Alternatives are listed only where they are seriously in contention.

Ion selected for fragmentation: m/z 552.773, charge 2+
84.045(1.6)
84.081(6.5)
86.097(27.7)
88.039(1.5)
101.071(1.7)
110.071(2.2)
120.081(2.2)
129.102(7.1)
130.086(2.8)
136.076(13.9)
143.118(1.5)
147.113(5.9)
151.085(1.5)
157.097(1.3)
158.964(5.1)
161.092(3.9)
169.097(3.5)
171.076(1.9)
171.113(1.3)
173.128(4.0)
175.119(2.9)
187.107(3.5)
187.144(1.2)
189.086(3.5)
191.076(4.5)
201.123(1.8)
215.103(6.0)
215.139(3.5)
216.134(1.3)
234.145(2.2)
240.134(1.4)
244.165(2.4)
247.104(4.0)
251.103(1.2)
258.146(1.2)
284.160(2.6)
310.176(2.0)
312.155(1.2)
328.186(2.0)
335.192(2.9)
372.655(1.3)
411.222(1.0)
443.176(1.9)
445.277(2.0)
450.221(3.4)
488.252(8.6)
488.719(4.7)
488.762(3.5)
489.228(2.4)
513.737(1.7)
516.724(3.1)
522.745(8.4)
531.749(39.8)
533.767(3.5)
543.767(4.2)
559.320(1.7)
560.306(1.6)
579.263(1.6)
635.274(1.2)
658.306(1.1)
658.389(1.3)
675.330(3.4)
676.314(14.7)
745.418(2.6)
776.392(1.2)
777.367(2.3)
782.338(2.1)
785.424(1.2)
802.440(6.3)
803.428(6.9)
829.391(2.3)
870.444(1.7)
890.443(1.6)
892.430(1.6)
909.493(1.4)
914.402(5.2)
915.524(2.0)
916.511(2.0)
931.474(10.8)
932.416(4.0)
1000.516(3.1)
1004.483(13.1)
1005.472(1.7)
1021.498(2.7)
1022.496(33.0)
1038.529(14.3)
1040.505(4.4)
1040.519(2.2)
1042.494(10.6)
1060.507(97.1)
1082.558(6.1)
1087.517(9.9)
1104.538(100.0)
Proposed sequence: VDLTPEN[+0.9840]TSK
Probability correct: 90%
Molecular formula: C46H77N11O20 | Calculated monoisotopic mass: 1103.5346 Da | Explained intensity: 33% | Cleavages seen: 9 of 9 | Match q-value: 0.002 | Species: Nitrososphaera viennensis | Residues whose order the peaks leave open: none
Assignments: 84.045 is imm(E-H2O); 84.081 is imm(K-NH3); 86.097 is imm(L/I); 88.039 is imm(D); 129.102 is y1-H2O; 130.086 is y1-NH3; 147.113 is y1; 187.107 is a2; 215.103 is b2; 216.134 is y2-H2O; 234.145 is y2; 310.176 is b3-H2O; 328.186 is b3; 335.192 is y3; 411.222 is b4-H2O; 450.221 is y4; 543.767 is precursor-H2O(2+); 579.263 is y5; 658.306 is y6-H2O; 676.314 is y6; 777.367 is y7; 890.443 is y8; 1005.472 is y9; 1104.538 is precursor

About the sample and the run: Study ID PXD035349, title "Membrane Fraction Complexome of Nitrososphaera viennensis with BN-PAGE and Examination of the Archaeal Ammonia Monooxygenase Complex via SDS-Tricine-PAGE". Derived from Nitrososphaera viennensis EN76. The study characterises the membrane protein complexes of the ammonia-oxidizing archaeon Nitrososphaera viennensis to determine the subunit composition of the ammonia monooxygenase (AMO) complex. Membrane proteins from bioreactor-grown cells were separated by blue native PAGE, and gel bands were analysed by proteomics. The main AMO band was further resolved by SDS-Tricine-PAGE, and an AmoC band was digested with trypsin, chymotrypsin or GluC to distinguish AmoC homologs. Sample details: strain: EN76; material: membrane fraction; medium: freshwater medium with ammonium chloride and pyruvate; setting: continuous bioreactor culture; extract: n-dodecyl-beta-D-maltoside solubilised membrane proteins, gel bands. Peptides were produced with trypsin as the protease. Data were collected on Q Exactive HF. Processing: isotope clusters collapsed and converted to charge 1; other peaks left as measured.